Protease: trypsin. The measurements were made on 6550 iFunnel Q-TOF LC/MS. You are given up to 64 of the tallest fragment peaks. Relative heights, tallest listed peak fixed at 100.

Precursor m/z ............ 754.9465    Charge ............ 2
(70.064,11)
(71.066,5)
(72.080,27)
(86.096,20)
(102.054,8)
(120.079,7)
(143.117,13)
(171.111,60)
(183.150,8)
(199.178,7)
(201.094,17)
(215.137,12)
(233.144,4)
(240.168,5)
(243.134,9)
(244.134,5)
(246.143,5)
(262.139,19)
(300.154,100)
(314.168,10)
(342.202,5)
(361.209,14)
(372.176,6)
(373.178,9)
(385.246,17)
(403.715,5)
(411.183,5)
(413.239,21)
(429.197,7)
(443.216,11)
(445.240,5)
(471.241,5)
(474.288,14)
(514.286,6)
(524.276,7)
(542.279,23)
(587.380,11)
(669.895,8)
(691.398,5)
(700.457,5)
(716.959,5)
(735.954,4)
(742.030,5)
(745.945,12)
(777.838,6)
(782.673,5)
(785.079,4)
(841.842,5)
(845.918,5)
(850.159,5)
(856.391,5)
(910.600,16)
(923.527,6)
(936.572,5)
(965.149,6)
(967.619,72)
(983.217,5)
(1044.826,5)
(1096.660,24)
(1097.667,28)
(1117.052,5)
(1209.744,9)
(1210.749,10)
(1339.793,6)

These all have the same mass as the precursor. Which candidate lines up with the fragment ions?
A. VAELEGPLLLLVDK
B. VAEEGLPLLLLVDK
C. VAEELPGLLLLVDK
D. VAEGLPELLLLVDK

VAELEGPLLLLVDK, listed as A. Match counts for b and y ions: 14 for A, 11 for B, 12 for C and 9 for D.

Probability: 99%
Identified fragments: {"b3": 300.154, "y9": 967.619, "b2": 171.111, "y10 M+1": 1097.667, "immonium V": 72.080, "y10": 1096.660, "b5": 542.279, "b4": 413.239, "immonium L/I": 86.096, "y2": 262.139, "a4": 385.246, "y8": 910.600, "y4": 474.288, "y3": 361.209, "a2": 143.117, "internal-EL-CO": 215.137, "p-H2O^2+": 745.945, "y5": 587.380, "internal-AELE": 443.216, "immonium P": 70.064, "y11 M+1": 1210.749, "internal-AEL": 314.168, "y11": 1209.744, "internal-EL": 243.134, "y12^2+": 669.895, "immonium E": 102.054, "internal-ELEG": 429.197, "b5-H2O": 524.276, "a5": 514.286, "internal-ELE": 372.176, "y6": 700.457, "y2-H2O": 244.134}